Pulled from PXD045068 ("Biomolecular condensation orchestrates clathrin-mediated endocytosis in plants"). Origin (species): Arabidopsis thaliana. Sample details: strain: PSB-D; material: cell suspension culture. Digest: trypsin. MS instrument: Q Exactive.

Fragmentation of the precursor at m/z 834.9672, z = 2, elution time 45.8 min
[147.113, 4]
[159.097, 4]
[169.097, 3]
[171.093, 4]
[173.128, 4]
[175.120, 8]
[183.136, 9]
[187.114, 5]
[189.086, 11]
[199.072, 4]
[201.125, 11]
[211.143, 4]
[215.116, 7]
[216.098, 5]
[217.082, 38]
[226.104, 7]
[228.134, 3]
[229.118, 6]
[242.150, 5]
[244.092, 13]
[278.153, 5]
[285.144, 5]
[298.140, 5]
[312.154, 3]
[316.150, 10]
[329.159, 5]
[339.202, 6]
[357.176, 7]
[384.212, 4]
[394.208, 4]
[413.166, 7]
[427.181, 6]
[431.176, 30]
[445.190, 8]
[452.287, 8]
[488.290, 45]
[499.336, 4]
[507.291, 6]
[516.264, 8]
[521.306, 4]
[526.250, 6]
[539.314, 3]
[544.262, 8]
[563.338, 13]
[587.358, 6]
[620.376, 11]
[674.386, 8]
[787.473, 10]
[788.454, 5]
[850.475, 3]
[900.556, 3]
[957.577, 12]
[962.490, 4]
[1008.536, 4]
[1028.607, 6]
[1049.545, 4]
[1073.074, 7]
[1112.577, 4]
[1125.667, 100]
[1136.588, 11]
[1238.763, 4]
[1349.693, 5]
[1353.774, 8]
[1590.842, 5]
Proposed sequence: SEVDLPAGLLSVPLMK
Confidence: confident, 99%
Competing matches: none close
Formula: C75H129N17O23S
Bonds covered: 13 of 15
Order taken from the database: S1-E2, P13-L14
Fragment matches:
y1	147.11
int. PA	169.10
int. LS-CO	173.13
a2	189.09
b2-H2O	199.07
int. LS	201.13
int. LP	211.14
b2	217.08
int. EV	229.12
int. AGL	242.15
y2	278.15
b3-H2O	298.14
b3	316.15
int. LPAG	339.20
b4-H2O	413.17
b4	431.18
int. PAGLL	452.29
y4	488.29
a5	516.26
b5-H2O	526.25
int. PAGLLS	539.31
b5	544.26
y11++	563.34
y5	587.36
y6	674.39
y7	787.47
y8	900.56
y9	957.58
y10	1028.61
y11	1125.67
y12	1238.76
y13	1353.77